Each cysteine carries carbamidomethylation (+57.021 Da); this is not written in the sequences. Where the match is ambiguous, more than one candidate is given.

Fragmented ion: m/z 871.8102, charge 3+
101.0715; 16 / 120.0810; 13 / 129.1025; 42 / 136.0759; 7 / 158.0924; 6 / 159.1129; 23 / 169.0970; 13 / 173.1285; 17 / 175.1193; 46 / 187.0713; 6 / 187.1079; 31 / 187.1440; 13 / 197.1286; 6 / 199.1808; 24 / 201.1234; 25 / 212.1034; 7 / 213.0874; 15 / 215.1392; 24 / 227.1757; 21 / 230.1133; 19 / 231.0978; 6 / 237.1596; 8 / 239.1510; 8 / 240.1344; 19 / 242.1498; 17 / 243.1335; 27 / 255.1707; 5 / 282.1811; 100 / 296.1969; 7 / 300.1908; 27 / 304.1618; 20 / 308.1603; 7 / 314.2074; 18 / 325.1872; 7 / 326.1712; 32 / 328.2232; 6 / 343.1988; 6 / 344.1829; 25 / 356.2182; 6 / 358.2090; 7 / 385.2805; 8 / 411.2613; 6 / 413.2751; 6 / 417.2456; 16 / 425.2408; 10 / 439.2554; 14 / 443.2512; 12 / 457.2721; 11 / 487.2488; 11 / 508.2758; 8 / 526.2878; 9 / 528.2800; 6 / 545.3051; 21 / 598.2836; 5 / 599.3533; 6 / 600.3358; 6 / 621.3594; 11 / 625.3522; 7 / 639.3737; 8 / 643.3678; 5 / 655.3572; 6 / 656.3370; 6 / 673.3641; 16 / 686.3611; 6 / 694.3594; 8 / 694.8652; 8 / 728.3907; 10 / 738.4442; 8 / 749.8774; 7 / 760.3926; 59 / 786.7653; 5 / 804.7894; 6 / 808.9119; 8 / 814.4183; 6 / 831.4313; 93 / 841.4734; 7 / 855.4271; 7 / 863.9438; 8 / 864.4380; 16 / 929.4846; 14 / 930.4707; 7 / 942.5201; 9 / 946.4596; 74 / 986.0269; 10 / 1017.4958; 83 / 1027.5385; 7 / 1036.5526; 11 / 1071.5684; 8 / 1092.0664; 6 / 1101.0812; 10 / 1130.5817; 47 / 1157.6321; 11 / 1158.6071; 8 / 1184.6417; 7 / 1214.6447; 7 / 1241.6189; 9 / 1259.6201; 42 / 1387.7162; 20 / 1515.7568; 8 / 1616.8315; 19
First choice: VSLLETLLQTQKELADASQQLER
Chance of being right: 99%
Runners-up: none
Chemical formula: C112H193N31O40; Monoisotopic mass: 2612.4021 Da; Precursor mass error: +2.5 ppm; Matched intensity: 81%; Bond coverage: 19 of 22; Order not fixed by the main ion series: V1-S2, L8-Q9, T10-Q11
Peak labels: y1 +R at 175.1193, y2 +E at 304.1618, y3 +L at 417.2456, y4 +Q at 545.3051, y5 +Q at 673.3641, y6 +S at 760.3926, y7 +A at 831.4313, y8 +D at 946.4596, y9 +A at 1017.4958, y10 +L at 1130.5817, y11 +E at 1259.6201, y12 +K at 1387.7162, y12^2+ at 694.3594, y14 +TQ at 1616.8315, y14^2+ at 808.9119, y16^2+ +LQ at 929.4846, y17^2+ +L at 986.0269, y18^2+ +T at 1036.5526, y19^2+ +E at 1101.0812, b2 +VS at 187.1079, b3 +L at 300.1908, b4 +L at 413.2751, b6 +ET at 643.3678, y1-NH3 at 158.0924, y4-NH3 at 528.2800, y5-H2O at 655.3572, y5-NH3 at 656.3370, y11-H2O at 1241.6189, y13-NH3^2+ at 749.8774, y15-H2O^2+ at 863.9438, y15-NH3^2+ at 864.4380, y18-H2O^2+ at 1027.5385, y19-H2O^2+ at 1092.0664, b2-H2O at 169.0970, b3-H2O at 282.1811, b6-H2O at 625.3522, b7-H2O at 738.4442, a2 at 159.1129, a4 at 385.2805, int(SL-CO) at 173.1285, int(AD) at 187.0713, int(TL-CO) at 187.1440, int(TL-H2O) at 197.1286, int(LL-CO) at 199.1808, int(SL) at 201.1234, int(QT-H2O) at 212.1034, int(ET-H2O) at 213.0874, int(TL) at 215.1392, int(LL) at 227.1757, int(QT) at 230.1133, int(ET) at 231.0978, int(LQ) at 242.1498, int(LE) at 243.1335, int(SLL-H2O) at 296.1969, int(SLL) at 314.2074, int(LQT-H2O) at 325.1872, int(LET-H2O) at 326.1712, int(TLL) at 328.2232, int(LQT) at 343.1988, int(LET) at 344.1829, int(LLE) at 356.2182, int(TQK) at 358.2090, int(SLLE) at 443.2512, int(TQKE) at 487.2488, imm. Q at 101.0715, y12^2+ iso1 at 694.8652

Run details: The sample was prepared from Homo sapiens. The sample: material: peripheral blood mononuclear cells; treatment: untreated control; extract: nuclear proteins; method: Q Exactive LC-MS/MS. Proteins were proteolysed with trypsin. MS/MS fragmentation: HCD.